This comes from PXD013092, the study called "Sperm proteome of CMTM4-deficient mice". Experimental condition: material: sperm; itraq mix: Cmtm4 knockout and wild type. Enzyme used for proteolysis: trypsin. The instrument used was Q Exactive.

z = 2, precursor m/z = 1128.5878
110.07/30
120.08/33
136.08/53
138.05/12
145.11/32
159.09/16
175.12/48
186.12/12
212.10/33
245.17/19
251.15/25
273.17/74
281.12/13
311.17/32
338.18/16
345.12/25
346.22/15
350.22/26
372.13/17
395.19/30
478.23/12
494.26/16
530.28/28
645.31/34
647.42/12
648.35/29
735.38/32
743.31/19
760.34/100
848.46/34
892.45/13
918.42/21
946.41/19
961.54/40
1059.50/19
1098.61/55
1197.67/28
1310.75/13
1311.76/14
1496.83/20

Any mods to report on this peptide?
Yes, the peptide has an iTRAQ 4-plex tag on the N-terminus.

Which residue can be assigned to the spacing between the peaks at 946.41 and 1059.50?
Spacing 113.09 -> leucine or isoleucine (L/I), residue mass 113.08.

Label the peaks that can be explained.
175.12: y1+
338.18: y2+
648.35: y5+
735.38: y6+
848.46: y7+
961.54: y8+
1098.61: y9+
1197.67: y10+
1310.75: y11+
1496.83: y12+
273.17: b1+
530.28: b3+
645.31: b4+
760.34: b5+
946.41: b6+
1059.50: b7+
743.31: b5-NH3+
245.17: a1+
918.42: a6+
212.10: int(PN)
251.15: int(HL)
311.17: int(PNV)
350.22: int(LVH)
110.07: imm H
136.08: imm Y
159.09: imm W
145.11: intact tag
1311.76: y11+ 13C

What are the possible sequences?
[+144.1021]-QWADDWLVHLISPNVYR 0.99

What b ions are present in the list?
b1, b3, b4, b5, b6 and b7.

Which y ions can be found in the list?
y1, y2, y5, y6, y7, y8, y9, y10, y11 and y12.

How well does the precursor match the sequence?
The calculated m/z equals 1128.5877; accordingly, the error equals +0.1 ppm.

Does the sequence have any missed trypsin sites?
Zero missed sites.